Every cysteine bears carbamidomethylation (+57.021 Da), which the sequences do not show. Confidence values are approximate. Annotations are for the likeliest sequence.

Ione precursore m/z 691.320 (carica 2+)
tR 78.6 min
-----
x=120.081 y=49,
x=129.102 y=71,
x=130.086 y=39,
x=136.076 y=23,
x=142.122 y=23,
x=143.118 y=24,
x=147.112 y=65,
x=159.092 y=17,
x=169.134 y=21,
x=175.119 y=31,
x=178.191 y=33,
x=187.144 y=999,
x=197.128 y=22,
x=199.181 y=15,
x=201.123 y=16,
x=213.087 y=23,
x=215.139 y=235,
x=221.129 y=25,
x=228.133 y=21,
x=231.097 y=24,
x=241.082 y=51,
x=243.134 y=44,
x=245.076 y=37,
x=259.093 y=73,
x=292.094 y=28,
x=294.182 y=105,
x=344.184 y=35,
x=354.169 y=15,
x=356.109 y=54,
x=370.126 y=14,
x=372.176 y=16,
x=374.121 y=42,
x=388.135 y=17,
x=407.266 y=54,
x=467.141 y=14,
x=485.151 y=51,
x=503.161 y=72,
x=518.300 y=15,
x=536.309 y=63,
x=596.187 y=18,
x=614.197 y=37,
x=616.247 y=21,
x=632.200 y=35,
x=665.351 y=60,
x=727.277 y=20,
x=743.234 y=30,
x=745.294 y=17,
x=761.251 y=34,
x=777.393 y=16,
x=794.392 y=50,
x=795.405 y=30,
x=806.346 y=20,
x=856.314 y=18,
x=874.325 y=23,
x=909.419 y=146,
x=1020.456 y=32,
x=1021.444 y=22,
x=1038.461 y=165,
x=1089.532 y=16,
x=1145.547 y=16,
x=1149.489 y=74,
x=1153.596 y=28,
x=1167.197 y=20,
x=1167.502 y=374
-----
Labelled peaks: 147.11 is y1 +K | 294.18 is y2 +F | 407.27 is y3 +L | 536.31 is y4 +E | 665.35 is y5 +E | 794.39 is y6 +E | 909.42 is y7 +D | 1038.46 is y8 +E | 1167.50 is y9 +E | 215.14 is b2 +TL | 344.18 is b3 +E | 129.10 is y1-H2O | 130.09 is y1-NH3 | 518.30 is y4-H2O | 1020.46 is y8-H2O | 1021.44 is y8-NH3 | 1149.49 is y9-H2O | 197.13 is b2-H2O | 187.14 is a2 | 231.10 is internal EE-CO | 241.08 is internal EE-H2O | 243.13 is internal LE | 245.08 is internal ED | 259.09 is internal EE | 356.11 is internal EED-H2O | 370.13 is internal EEE-H2O | 372.18 is internal LEE | 374.12 is internal EED | 388.14 is internal EEE | 503.16 is internal EEDE | 120.08 is imm. F
Likeliest peptide: TLEEDEEELFK (prob. 99%)
Chemical formula: C60H92N12O25
Calculated mass: 1380.6297 Da
Share of listed intensity explained: 80%
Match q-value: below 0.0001

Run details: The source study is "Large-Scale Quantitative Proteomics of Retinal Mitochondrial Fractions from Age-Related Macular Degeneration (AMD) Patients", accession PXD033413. The analysed material came from Homo sapiens. Sample conditions: material: retinal pigment epithelium, organelle-enriched fraction; clinical group: no AMD (Minnesota Grading System stage 1). Enzyme: trypsin. The experiment used Orbitrap Fusion Lumos as its mass spectrometer.